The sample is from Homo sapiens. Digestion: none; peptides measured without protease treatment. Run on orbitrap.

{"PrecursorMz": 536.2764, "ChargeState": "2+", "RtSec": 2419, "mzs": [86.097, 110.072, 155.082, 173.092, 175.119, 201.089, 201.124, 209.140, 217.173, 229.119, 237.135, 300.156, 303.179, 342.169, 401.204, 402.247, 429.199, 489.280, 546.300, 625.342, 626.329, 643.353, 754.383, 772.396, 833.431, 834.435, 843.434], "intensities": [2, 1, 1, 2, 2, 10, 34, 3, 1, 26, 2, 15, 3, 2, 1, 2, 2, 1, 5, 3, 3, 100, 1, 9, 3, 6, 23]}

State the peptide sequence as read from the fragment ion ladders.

Precursor: m/z 536.2764; charge: 2+; neutral mass: 1070.538 Da.

y series, C-terminal end first, starting from the mass of water plus a proton (19.018):
y1 175.119: +156.101 = R
y? 303.179: +128.060 = a gap, perhaps Q, or A + G
y? 402.247: +99.068 = V
y? 489.280: +87.033 = S
y? 546.300: +57.020 = G
y? 643.353: +97.053 = P
y? 772.396: +129.043 = E
y? 843.434: +71.038 = A
Last y -> MH+ (whole peptide): 228.11 = a gap, perhaps D + L/I, or E + V, or M + P

b ions read from the N-terminal end; the starting point is a proton (1.007):
b2 229.119: +228.112 = a gap, perhaps D + L/I, or E + V, or M + P
b3 300.156: +71.037 = A
b4 429.199: +129.043 = E

Combined: [228.112 Da]AEPGSV[128.060 Da]R. These steps give only the mass of each gap.

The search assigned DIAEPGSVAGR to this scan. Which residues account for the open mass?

The gap of 228.112 is DI, calculated 228.111.
The gap of 128.060 is AG, calculated 128.059.
Its calculated mass is 1070.536 Da, and the precursor gives 1070.538.

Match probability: 0.99
Annotation:
- 86.097: immonium L/I
- 155.082: int PG
- 173.092: int AE-CO
- 175.119: y1
- 201.089: int AE
- 201.124: a2
- 229.119: b2
- 300.156: b3
- 303.179: y3
- 401.204: a4
- 402.247: y4
- 429.199: b4
- 489.280: y5
- 546.300: y6
- 625.342: y7-H2O
- 626.329: y7-NH3
- 643.353: y7
- 754.383: y8-H2O
- 772.396: y8
- 843.434: y9